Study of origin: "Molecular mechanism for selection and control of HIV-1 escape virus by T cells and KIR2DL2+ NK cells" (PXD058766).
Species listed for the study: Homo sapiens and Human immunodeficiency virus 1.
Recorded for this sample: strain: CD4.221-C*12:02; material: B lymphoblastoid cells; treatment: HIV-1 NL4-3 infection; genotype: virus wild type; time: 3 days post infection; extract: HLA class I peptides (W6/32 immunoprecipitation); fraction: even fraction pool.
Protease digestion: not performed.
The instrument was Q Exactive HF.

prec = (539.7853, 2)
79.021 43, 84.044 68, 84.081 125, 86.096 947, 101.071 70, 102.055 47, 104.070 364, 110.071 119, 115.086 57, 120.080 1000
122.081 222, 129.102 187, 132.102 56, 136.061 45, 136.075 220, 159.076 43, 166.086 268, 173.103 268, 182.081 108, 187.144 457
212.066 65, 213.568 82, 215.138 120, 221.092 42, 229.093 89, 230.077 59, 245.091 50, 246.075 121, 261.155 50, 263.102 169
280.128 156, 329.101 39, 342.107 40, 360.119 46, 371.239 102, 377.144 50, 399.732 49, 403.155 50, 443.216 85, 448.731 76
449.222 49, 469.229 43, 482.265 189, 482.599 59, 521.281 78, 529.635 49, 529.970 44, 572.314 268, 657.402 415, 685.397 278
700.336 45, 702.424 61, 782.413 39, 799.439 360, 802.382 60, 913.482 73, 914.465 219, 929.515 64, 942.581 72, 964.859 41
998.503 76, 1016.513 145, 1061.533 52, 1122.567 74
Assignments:
166.09  y1
280.13  y2
215.14  b2
371.24  b3
572.31  b5
685.40  b6
799.44  b7
913.48  b8
263.10  y2-NH3
377.14  y3-NH3
782.41  b7-NH3
448.73  b8-NH3++
187.14  a2
657.40  a6
229.09  internal-NN
86.10  imm L/I
120.08  imm F
Possible identities:
#1 TIRSNINNF, probability 0.99
Mods: none
Molecular formula: C46H75N15O15
Calculated mass: 1077.5567 Da
Share of listed intensity explained: 53%
Cleavages seen: 6 of 8
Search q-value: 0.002
Order taken from the database: T1-I2, S4-N5